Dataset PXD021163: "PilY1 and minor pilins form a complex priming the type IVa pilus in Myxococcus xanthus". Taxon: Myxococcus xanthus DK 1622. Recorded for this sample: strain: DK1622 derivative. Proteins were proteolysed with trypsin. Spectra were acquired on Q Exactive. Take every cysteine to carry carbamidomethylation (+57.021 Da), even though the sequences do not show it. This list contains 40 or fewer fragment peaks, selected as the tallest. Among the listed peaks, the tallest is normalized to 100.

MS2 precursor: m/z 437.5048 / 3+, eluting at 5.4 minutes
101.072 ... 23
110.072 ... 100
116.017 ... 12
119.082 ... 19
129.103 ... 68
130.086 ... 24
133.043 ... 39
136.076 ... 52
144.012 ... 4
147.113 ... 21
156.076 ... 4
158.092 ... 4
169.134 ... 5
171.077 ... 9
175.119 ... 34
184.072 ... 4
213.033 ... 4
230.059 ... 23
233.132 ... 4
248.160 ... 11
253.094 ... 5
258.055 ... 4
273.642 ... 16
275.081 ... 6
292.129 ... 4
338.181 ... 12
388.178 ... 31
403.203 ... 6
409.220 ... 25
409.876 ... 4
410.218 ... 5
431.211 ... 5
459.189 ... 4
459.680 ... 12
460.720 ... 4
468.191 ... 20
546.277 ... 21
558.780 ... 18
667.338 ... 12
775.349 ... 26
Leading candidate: CNTCGGDHAYR
ID confidence: confident
Chemical formula: C50H75N19O19S2
Calculated monoisotopic mass: 1309.4928 Da
Precursor error: -0.2 ppm
Intensity explained: 58%
Backbone bonds with an ion: 7 of 10
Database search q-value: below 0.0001
Precursor neutral mass: 1309.493 Da
Peak assignments:
110.072,immonium H
136.076,immonium Y
133.043,a1
175.119,y1
388.178,y7^2
775.349,y7
409.220,y3
546.277,y4
468.191,y8^2
273.642,y4^2
459.680,y8-17^2
338.181,y2
275.081,b2
253.094,int DH
258.055,b2-17
158.092,y1-17
459.189,y8-18^2